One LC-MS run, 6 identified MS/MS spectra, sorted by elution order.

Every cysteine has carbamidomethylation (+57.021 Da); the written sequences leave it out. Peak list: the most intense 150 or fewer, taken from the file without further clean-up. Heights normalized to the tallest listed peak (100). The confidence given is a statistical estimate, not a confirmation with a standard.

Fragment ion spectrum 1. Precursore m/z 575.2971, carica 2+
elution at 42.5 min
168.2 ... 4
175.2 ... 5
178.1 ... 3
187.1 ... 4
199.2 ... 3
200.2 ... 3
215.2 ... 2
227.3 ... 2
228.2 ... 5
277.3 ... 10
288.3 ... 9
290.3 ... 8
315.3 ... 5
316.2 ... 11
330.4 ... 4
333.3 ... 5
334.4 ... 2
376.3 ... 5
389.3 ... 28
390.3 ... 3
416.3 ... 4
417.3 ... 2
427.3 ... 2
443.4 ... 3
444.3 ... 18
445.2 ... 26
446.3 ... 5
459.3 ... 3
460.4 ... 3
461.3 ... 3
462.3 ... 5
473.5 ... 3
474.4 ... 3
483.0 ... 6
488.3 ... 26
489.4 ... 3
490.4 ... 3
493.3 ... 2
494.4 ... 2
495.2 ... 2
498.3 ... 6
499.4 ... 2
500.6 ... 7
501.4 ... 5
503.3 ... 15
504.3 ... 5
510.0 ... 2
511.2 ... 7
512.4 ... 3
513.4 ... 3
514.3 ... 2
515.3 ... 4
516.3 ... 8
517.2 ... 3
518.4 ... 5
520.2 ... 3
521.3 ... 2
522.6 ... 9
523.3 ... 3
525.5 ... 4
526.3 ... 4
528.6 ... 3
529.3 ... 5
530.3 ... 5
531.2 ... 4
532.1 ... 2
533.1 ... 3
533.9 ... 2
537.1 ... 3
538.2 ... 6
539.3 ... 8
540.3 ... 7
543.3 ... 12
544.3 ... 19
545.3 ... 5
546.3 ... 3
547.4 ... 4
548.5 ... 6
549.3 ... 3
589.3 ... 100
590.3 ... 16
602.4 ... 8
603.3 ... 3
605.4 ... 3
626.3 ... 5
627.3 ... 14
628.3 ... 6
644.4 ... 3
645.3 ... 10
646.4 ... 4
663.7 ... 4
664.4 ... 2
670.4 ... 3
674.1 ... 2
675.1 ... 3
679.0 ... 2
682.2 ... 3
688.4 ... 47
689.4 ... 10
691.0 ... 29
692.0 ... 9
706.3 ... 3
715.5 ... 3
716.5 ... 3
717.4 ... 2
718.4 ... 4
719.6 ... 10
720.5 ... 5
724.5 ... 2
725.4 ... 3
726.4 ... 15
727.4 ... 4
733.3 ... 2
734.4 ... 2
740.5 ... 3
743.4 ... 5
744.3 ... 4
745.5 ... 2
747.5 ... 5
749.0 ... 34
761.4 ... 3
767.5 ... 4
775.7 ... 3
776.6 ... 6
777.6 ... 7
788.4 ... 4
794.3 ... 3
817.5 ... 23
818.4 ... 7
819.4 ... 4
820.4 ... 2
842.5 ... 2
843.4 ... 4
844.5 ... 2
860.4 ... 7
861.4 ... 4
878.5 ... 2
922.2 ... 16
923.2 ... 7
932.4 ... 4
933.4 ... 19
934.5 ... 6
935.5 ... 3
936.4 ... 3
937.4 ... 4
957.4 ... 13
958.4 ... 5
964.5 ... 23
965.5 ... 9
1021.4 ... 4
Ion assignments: 175.2 is y1 +R; 389.3 is y3 +VD; 488.3 is y4 +V; 589.3 is y5 +T; 688.4 is y6 +V; 817.5 is y7 +E; 964.5 is y8 +F; 333.3 is b3 +QGF; 462.3 is b4 +E; 761.4 is b7 +VTV; 860.4 is b8 +V; 670.4 is y6-H2O; 316.2 is b3-NH3; 444.3 is b4-H2O; 445.2 is b4-NH3; 543.3 is b5-H2O; 544.3 is b5-NH3; 644.4 is b6-H2O; 645.3 is b6-NH3; 743.4 is b7-H2O; 842.5 is b8-H2O; 843.4 is b8-NH3; 957.4 is b9-H2O; 390.3 is y3+i; 446.3 is b4-NH3+i; 489.4 is y4+i; 545.3 is b5-NH3+i; 590.3 is y5+i; 646.4 is b6-NH3+i; 689.4 is y6+i; 818.4 is y7+i; 844.5 is b8-NH3+i; 861.4 is b8+i; 965.5 is y8+i
Potential peptides:
1. QGFEVTVVDR (prob. 0.99)
Monoisotopic mass: 1148.5826 Da | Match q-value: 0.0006

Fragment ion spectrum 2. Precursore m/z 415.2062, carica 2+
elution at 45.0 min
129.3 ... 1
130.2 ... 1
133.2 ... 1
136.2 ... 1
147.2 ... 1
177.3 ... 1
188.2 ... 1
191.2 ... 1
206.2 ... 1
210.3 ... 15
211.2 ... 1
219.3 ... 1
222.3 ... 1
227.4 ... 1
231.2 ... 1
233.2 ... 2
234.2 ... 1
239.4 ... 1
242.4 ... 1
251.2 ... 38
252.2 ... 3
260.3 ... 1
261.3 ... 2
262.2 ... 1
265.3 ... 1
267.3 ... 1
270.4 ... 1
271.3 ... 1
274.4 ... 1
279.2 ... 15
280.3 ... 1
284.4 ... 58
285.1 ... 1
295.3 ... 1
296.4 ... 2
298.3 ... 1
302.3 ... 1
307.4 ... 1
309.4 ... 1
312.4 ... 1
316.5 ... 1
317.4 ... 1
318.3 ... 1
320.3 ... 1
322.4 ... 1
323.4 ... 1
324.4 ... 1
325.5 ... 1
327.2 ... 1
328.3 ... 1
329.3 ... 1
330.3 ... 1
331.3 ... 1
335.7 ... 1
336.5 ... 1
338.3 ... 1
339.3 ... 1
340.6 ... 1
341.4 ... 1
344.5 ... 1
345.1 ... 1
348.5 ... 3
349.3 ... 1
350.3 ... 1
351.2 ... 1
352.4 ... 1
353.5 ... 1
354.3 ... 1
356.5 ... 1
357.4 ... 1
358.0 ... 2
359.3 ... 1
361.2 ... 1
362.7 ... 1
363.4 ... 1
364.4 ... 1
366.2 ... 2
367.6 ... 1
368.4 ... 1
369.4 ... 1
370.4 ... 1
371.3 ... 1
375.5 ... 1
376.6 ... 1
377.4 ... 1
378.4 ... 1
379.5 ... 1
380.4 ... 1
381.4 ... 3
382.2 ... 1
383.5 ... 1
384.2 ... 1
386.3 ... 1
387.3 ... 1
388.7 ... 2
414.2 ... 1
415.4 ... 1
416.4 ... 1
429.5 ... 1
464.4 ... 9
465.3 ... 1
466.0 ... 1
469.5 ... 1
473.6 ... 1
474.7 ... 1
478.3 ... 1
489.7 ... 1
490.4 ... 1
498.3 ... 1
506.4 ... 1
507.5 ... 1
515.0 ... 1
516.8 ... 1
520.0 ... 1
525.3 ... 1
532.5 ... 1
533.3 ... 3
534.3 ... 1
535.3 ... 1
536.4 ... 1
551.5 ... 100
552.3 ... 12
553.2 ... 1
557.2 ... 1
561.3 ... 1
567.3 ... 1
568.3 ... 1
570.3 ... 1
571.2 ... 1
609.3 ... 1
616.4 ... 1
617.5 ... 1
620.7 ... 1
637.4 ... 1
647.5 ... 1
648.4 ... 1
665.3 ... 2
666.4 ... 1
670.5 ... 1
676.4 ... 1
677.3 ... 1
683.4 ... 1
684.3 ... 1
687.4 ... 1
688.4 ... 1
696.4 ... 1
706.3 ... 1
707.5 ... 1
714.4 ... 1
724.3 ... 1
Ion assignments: 464.4 is y4; 551.5 is y5 +S; 279.2 is b2 +DY; 533.3 is y5-H2O; 251.2 is a2; 465.3 is y4+i; 534.3 is y5-H2O+i
Potential peptides:
1. DYSGFLK (prob. 0.99)
Monoisotopic mass: 828.4018 Da | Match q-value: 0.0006

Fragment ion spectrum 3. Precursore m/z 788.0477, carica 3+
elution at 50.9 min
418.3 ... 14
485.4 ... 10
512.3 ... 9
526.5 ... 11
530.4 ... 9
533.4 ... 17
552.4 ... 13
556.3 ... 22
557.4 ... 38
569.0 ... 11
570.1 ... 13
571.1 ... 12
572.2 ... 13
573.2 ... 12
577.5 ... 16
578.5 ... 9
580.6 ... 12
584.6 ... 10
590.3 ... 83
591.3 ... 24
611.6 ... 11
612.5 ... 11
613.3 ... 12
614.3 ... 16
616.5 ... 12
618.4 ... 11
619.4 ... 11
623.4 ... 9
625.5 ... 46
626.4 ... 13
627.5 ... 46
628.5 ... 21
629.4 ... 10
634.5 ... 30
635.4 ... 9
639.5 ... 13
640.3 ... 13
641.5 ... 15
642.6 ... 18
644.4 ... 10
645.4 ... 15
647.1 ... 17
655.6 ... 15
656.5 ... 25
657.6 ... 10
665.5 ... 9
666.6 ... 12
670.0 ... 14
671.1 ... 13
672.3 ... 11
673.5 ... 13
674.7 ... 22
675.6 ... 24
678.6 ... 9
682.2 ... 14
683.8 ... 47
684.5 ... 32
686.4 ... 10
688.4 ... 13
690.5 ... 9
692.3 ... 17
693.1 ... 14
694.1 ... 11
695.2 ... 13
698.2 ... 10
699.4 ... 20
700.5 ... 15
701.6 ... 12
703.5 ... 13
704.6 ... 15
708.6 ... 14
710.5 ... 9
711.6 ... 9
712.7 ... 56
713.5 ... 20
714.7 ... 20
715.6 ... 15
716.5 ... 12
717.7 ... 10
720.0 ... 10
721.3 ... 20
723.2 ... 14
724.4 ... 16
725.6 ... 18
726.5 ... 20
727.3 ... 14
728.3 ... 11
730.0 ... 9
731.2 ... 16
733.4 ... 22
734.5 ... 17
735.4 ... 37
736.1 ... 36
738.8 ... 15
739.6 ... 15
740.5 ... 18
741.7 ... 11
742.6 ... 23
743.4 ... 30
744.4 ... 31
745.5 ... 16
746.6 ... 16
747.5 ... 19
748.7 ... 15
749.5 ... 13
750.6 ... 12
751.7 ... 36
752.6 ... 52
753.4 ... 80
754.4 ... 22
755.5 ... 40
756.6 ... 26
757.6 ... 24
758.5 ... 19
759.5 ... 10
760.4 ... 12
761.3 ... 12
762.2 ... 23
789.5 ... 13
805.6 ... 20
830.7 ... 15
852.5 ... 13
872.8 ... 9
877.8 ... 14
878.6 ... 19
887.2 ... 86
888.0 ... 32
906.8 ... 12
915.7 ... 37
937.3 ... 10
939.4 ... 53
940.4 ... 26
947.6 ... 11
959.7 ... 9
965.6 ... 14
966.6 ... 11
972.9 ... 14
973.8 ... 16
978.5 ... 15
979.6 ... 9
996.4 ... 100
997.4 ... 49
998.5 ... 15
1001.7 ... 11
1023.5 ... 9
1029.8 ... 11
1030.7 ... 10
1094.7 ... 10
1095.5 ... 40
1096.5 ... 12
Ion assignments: 533.4 is y5; 590.3 is y6 +G; 753.4 is y7 +Y; 939.4 is y8 +W; 996.4 is y9 +G; 1095.5 is y10 +V; 627.5 is y12²⁺ +SA; 699.4 is y14²⁺ +SG; 640.3 is b5; 852.5 is b7 +VL; 965.6 is b8 +I; 634.5 is b12²⁺; 683.8 is b13²⁺ +V; 712.7 is b14²⁺ +G; 805.6 is b15²⁺ +W; 887.2 is b16²⁺ +Y; 915.7 is b17²⁺ +G; 1094.7 is b21²⁺; 947.6 is b8-H2O; 591.3 is y6+i; 754.4 is y7+i; 940.4 is y8+i; 966.6 is b8+i; 997.4 is y9+i; 1096.5 is y10+i
Potential peptides:
1. EQRPEVLISGSAVGWYGDGGER (prob. 0.99)
Monoisotopic mass: 2361.1349 Da | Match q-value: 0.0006

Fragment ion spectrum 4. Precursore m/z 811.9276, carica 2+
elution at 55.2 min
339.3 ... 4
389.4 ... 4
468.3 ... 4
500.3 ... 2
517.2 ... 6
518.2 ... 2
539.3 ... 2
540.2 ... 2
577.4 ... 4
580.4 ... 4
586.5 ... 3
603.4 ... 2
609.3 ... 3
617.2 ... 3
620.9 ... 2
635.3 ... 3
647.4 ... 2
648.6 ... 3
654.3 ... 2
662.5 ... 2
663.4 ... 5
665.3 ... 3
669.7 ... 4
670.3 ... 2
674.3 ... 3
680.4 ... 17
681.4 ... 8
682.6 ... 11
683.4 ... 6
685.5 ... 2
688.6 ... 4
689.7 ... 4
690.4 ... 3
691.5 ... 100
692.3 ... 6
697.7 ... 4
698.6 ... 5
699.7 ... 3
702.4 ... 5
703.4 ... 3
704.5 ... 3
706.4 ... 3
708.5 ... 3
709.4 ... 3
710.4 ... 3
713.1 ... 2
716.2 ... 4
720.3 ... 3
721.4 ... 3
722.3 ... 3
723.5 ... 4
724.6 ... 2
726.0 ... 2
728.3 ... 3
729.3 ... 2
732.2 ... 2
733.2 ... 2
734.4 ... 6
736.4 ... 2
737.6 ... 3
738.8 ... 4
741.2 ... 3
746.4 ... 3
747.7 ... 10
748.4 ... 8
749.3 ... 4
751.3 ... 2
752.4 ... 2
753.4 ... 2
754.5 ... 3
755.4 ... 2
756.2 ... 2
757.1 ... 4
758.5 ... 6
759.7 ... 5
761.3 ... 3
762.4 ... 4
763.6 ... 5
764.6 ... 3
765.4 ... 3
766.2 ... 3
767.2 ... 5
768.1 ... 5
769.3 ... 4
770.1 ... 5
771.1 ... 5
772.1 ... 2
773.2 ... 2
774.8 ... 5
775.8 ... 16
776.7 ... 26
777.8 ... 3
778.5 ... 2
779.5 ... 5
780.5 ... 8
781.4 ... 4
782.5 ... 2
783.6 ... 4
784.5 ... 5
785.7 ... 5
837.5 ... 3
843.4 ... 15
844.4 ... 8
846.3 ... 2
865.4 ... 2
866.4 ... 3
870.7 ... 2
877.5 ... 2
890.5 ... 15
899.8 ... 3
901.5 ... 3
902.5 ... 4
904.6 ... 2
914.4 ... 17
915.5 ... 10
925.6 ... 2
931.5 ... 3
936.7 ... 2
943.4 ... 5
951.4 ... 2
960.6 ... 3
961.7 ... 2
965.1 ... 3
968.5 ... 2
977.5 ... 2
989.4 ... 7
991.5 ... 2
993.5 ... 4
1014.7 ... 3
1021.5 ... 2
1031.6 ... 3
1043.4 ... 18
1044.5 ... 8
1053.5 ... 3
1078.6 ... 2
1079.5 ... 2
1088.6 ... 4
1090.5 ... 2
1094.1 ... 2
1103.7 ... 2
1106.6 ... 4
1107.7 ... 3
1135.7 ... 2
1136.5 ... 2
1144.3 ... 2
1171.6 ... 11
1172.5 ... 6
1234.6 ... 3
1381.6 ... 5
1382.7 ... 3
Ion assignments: 517.2 is y4; 680.4 is y5 +Y; 843.4 is y6 +Y; 914.4 is y7 +A; 1043.4 is y8 +E; 1171.6 is y9 +Q; 691.5 is y11²⁺ +PL; 747.7 is y12²⁺ +L; 776.7 is y13²⁺ +G; 580.4 is b6; 780.5 is b8 +EA; 943.4 is b9 +Y; 1106.6 is b10 +Y; 1234.6 is b11 +Q; 682.6 is y11-H2O²⁺; 518.2 is y4+i; 681.4 is y5+i; 781.4 is b8+i; 844.4 is y6+i; 915.5 is y7+i; 1044.5 is y8+i; 1107.7 is b10+i; 1172.5 is y9+i
Potential peptides:
1. AGLPLQEAYYQTLR (prob. 0.99)
Monoisotopic mass: 1621.8464 Da | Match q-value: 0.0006

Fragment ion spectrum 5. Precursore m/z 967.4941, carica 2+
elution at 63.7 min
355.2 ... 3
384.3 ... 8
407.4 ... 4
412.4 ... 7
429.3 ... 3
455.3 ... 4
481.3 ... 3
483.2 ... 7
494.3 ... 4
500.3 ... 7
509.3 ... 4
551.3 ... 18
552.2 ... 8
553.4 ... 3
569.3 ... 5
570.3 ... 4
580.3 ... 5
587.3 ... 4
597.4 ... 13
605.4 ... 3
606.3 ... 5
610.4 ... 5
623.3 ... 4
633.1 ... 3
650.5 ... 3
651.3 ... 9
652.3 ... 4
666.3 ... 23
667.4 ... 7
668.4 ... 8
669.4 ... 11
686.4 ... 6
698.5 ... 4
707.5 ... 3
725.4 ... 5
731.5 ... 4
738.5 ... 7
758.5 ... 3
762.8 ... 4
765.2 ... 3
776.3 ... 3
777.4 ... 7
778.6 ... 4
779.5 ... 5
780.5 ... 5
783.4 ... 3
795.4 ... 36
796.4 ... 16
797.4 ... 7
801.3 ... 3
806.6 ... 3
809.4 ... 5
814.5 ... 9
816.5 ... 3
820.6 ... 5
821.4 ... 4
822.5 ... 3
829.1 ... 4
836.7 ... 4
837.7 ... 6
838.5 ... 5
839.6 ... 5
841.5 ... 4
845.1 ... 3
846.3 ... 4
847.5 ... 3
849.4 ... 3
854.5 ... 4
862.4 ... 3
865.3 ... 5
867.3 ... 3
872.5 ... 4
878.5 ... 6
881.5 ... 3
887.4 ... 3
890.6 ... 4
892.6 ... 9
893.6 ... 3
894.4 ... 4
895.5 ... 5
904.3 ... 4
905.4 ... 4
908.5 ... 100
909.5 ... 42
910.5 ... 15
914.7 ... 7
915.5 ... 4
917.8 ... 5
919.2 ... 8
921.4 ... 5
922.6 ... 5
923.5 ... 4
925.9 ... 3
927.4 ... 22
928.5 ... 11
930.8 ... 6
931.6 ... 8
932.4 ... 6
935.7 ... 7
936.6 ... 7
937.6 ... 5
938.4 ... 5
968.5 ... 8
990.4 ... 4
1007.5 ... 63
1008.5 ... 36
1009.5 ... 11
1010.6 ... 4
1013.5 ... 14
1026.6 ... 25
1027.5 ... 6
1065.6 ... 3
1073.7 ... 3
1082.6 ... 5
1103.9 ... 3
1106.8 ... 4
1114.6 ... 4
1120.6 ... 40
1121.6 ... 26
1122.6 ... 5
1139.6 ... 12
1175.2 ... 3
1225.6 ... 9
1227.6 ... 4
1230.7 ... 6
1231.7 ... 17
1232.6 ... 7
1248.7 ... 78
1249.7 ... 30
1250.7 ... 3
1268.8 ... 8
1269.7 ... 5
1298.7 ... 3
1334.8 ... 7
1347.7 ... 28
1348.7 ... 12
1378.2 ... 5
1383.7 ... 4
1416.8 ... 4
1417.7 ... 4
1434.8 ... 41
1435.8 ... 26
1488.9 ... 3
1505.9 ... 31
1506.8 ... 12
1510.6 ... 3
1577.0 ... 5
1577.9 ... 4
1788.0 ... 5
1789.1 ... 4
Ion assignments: 407.4 is y3 +LFK; 494.3 is y4 +S; 551.3 is y5 +G; 666.3 is y6 +D; 795.4 is y7 +E; 908.5 is y8 +L; 1007.5 is y9 +V; 1120.6 is y10 +L; 1248.7 is y11 +Q; 1347.7 is y12 +V; 1434.8 is y13 +S; 1505.9 is y14 +A; 429.3 is b5; 500.3 is b6 +A; 587.3 is b7 +S; 686.4 is b8 +V; 814.5 is b9 +Q; 927.4 is b10 +L; 1026.6 is b11 +V; 1139.6 is b12 +L; 1268.8 is b13 +E; 1383.7 is b14 +D; 777.4 is y7-H2O; 1230.7 is y11-H2O; 1231.7 is y11-NH3; 1416.8 is y13-H2O; 483.2 is b6-NH3; 569.3 is b7-H2O; 668.4 is b8-H2O; 669.4 is b8-NH3; 552.2 is y5+i; 667.4 is y6+i; 796.4 is y7+i; 909.5 is y8+i; 928.5 is b10+i; 1008.5 is y9+i; 1027.5 is b11+i; 1232.6 is y11-NH3+i; 1249.7 is y11+i; 1269.7 is b13+i; 1348.7 is y12+i; 1435.8 is y13+i; 1506.8 is y14+i
Potential peptides:
1. AGDNAASVQLVLEDGSLFK (prob. 0.99)
Monoisotopic mass: 1932.9793 Da | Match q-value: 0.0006

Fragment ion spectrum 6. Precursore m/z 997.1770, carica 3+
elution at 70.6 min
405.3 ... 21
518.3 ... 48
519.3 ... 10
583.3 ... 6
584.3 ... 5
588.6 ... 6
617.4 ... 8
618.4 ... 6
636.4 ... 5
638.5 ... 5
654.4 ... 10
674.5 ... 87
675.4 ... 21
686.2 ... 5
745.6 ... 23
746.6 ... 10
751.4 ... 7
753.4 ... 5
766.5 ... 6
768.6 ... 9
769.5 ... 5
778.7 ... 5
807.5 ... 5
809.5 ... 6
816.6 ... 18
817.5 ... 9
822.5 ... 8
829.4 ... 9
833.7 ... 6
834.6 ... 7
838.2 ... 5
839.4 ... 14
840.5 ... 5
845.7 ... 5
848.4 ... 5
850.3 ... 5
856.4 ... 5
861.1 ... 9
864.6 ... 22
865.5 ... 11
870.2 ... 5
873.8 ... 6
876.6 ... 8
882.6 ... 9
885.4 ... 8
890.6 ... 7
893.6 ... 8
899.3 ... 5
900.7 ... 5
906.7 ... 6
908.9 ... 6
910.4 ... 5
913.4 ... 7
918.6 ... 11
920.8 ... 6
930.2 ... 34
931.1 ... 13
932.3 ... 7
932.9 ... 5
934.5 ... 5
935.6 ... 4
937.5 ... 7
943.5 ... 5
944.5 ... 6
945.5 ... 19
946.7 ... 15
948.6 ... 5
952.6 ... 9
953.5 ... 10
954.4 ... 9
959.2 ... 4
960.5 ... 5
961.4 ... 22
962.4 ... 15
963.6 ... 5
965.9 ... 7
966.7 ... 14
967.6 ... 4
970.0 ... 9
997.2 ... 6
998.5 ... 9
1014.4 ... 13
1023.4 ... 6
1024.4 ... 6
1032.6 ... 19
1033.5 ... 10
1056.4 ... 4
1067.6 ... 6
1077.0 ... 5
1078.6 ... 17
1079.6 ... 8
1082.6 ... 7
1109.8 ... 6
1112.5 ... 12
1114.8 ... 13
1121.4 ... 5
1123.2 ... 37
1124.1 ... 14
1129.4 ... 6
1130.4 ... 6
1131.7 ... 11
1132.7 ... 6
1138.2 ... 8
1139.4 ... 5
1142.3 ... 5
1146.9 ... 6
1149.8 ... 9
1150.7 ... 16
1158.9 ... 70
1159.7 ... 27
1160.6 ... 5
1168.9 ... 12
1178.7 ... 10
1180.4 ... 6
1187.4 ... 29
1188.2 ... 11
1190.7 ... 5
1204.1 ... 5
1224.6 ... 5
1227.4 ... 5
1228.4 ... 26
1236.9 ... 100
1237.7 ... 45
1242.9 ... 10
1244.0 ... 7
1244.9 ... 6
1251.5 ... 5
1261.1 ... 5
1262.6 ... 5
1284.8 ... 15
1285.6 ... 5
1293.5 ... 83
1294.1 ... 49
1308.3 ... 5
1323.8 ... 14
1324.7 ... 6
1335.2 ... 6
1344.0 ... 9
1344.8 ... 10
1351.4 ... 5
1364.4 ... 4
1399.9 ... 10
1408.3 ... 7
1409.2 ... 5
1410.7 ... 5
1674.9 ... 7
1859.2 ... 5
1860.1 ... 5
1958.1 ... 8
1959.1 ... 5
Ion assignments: 405.3 is y3 +TER; 518.3 is y4 +I; 617.4 is y5 +V; 674.5 is y6 +G; 745.6 is y7 +A; 816.6 is y8 +A; 945.5 is y9 +E; 1032.6 is y10 +S; 1131.7 is y11 +V; 890.6 is y17²⁺; 1168.9 is y22²⁺; 1204.1 is y23²⁺ +A; 583.3 is b6; 654.4 is b7 +A; 768.6 is b8 +N; 839.4 is b9 +A; 953.5 is b10 +N; 1082.6 is b11 +E; 1323.8 is b13 +QL; 1410.7 is b14 +S; 1674.9 is b16 +YT; 930.2 is b18²⁺ +AL; 1958.1 is b19 +V; 1123.2 is b22²⁺ +SEA; 1158.9 is b23²⁺ +A; 1187.4 is b24²⁺ +G; 1236.9 is b25²⁺ +V; 1293.5 is b26²⁺ +I; 1344.0 is b27²⁺ +T; 636.4 is b7-H2O; 864.6 is b17-H2O²⁺; 1078.6 is b21-H2O²⁺; 1149.8 is b23-H2O²⁺; 519.3 is y4+i; 675.4 is y6+i; 746.6 is y7+i; 769.5 is b8+i; 817.5 is y8+i; 840.5 is b9+i; 1033.5 is y10+i; 1132.7 is y11+i; 1959.1 is b19+i
Potential peptides:
1. AAQAQLANANEQLSYTALVSEAAGVITER (prob. 0.99)
Monoisotopic mass: 2988.5152 Da | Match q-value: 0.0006

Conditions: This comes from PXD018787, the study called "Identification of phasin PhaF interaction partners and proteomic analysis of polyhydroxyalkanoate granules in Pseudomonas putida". The sample under study is from Pseudomonas putida KT2440. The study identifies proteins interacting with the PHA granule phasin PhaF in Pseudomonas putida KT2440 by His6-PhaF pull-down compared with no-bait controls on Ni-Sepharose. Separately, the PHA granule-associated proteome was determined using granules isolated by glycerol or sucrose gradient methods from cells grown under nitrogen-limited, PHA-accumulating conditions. Sample conditions: strain: KT2440; material: PHA granules; medium: M63 nitrogen-limited minimal medium with 15 mM sodium octanoate; time: 24 hours; extract: sucrose gradient granule isolation. Proteins were cut into peptides with trypsin. Tandem mass spectra were obtained on LTQ Orbitrap Velos by means of CID fragmentation. The fragment scans are low resolution (about ±0.5 m/z).